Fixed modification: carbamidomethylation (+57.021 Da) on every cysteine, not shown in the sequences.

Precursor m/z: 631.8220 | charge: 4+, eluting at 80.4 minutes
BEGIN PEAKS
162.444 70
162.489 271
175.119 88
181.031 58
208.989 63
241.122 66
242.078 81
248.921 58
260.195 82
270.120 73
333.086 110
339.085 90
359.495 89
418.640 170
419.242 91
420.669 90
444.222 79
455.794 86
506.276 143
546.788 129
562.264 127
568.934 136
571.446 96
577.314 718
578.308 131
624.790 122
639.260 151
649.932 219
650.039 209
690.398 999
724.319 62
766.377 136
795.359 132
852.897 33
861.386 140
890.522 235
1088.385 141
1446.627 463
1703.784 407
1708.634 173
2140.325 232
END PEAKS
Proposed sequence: KVGVSDKEHEEHVCSIIASMLR
Est. probability: 90%
Elemental formula: C106H178N32O35S2 | Calculated monoisotopic mass: 2523.2574 Da | Error: +0.6 ppm | Share of listed intensity explained: 42% | Precursor neutral mass: 2523.259 Da | Residues the ladder does not order: K1-V2, G3-C14, M20-L21
Annotated peaks: y1 175.119, y3 419.242, y4 506.276, y5 577.314, y6 690.398, y20+++ 766.377, b15-NH3++ 852.897, b15++ 861.386, y8 890.522, b15-H2O 1703.784

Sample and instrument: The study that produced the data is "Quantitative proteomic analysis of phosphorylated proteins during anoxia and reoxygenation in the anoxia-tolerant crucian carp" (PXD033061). The sample analysed here came from Carassius carassius. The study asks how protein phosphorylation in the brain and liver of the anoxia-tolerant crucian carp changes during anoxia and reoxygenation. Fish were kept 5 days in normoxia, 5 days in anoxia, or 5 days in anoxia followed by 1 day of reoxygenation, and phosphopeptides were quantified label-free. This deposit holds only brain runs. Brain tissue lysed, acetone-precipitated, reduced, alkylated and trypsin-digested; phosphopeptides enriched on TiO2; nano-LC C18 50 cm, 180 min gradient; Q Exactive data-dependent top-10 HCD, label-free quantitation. Recorded for this sample: material: brain; extract: phosphopeptides (TiO2 enrichment). Digested with trypsin. Note that the instrument was Q Exactive.